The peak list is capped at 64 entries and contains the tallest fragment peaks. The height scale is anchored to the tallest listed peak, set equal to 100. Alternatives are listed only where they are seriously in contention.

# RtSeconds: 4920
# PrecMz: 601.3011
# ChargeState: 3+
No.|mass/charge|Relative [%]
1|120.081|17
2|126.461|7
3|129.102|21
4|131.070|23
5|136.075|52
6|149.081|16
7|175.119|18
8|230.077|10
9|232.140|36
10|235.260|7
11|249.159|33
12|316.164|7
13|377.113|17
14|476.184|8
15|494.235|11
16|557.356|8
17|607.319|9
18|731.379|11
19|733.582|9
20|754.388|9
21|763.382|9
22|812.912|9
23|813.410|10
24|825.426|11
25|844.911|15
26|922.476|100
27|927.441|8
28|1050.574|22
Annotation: 120.081 -> imm F, 136.075 -> imm Y, 175.119 -> y1, 230.077 -> int(DN), 232.140 -> y2, 249.159 -> a2, 316.164 -> int(PAF), 377.113 -> int(DNM[Oxidation]), 476.184 -> int(DNM[Oxidation]V), 494.235 -> y4, 607.319 -> y5, 731.379 -> y13-CH4SO++, 754.388 -> y6, 763.382 -> y13++, 812.912 -> y14-CH4SO++, 813.410 -> y14-CH4SO++ isotope, 825.426 -> y7, 844.911 -> y14++, 922.476 -> y8, 1050.574 -> y9
Interpretation: IYDNM[Oxidation]VKPAFIFDGR (prob. 99%)
Calculated mass: 1800.8869 Da
Error: -3.0 ppm
Share of listed intensity explained: 81%
Precursor neutral mass: 1800.881 Da
Stretches of unproven order: D3-V6, F12-D13

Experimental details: In terms of species, the sample is from Marchantia polymorpha. Enzyme used for proteolysis: trypsin. Acquisition: HCD on Orbitrap Exploris 480.